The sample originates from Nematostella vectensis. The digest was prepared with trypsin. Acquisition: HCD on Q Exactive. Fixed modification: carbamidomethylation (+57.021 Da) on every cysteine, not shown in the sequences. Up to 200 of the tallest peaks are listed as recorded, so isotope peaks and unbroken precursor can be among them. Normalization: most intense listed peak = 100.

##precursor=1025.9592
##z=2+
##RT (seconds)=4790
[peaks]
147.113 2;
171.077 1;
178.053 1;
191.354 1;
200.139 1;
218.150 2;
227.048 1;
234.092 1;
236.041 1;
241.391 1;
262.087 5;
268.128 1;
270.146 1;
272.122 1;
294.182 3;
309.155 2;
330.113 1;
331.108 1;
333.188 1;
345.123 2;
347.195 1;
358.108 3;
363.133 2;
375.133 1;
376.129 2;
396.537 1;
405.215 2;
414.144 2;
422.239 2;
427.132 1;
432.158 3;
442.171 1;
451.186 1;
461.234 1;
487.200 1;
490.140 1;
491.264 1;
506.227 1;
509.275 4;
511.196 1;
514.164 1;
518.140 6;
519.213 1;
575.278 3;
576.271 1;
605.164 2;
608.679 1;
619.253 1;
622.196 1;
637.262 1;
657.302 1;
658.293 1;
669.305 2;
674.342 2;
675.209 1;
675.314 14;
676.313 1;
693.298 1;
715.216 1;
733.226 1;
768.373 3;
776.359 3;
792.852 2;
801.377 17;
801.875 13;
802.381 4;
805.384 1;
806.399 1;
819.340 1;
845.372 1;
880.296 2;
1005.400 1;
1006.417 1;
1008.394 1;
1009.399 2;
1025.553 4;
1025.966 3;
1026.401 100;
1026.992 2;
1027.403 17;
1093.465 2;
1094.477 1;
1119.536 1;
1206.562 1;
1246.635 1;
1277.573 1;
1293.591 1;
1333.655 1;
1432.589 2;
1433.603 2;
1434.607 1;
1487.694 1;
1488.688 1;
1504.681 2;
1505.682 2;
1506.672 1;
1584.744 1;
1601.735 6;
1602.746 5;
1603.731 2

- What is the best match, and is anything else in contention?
  - TCTSPPNSICQMVNNEAK | very high, 99%

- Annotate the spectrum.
  y1 147.113; y2-H2O 200.139; y2 218.150; a2 234.092; b2 262.087; internal PPN 309.155; b3-H2O 345.123; y3 347.195; b3 363.133; b4-H2O 432.158; y4 461.234; internal PPNSI 509.275; y5 575.278; internal PPNSIC 669.305; y6 674.342; y14-NH3 2+ 792.852; y14 2+ 801.377; y14 2+ iso1 801.875; y14 2+ iso2 802.381; y7 805.384; y9 1093.465; y9 iso1 1094.477; y10 1206.562; y11 1293.591; y13 1504.681; y13 iso1 1505.682; y14 1601.735; y14 iso1 1602.746

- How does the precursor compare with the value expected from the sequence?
  Theory gives m/z 1025.9532; the error is then +5.9 ppm.